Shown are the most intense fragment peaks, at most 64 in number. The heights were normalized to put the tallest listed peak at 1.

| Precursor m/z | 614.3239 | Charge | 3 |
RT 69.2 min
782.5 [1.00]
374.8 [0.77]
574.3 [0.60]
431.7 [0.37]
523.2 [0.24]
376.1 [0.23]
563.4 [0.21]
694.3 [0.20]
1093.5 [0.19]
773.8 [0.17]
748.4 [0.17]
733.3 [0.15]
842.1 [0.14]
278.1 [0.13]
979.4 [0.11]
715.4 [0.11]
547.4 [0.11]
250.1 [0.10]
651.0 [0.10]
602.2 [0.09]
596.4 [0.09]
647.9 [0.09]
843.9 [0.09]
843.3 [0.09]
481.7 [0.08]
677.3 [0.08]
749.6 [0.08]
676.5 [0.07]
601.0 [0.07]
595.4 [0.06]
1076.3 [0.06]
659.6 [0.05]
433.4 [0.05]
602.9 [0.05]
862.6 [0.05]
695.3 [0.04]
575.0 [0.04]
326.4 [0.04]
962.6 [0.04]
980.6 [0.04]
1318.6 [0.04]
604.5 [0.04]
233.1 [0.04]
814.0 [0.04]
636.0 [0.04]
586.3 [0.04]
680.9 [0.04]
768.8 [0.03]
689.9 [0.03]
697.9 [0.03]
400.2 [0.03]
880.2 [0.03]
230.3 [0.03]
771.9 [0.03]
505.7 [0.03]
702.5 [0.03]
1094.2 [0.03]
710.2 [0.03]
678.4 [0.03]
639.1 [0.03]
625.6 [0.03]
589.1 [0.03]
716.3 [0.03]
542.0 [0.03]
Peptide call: NYPATFWVNPQFK(+229.16) 99%
Calculated monoisotopic mass: 1839.9511 Da | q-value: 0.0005 | Precursor neutral mass: 1839.950 Da | Residues the ladder does not order: N1-Y2, P3-T5, W7-V8, P10-Q11
Identified fragments: 250.1 a2, 278.1 b2, 374.8 y4(2+), 376.1 y1, 431.7 b7-H2O(2+) or y5(2+), 523.2 y2, 547.4 b9(2+), 574.3 y7(2+), 647.9 y8(2+), 694.3 b6, 695.3 b6+i, 733.3 b12(2+), 748.4 y4, 749.6 y4+i, 782.5 y11(2+), 979.4 b8, 1093.5 b9, 1318.6 b11

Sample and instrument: Species in the dataset: Homo sapiens and Mus musculus. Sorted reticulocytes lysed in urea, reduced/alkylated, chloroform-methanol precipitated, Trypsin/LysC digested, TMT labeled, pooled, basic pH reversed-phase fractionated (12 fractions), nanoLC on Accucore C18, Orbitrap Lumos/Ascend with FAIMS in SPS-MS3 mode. Recorded for this sample: material: sorted blood reticulocytes; method: TMT multiplexed, SPS-MS3 with FAIMS; fraction: BPRP fraction 01. The digest was prepared with trypsin. Precursors were fragmented using CID. Fragments were measured at unit resolution, so match them within 0.5 m/z.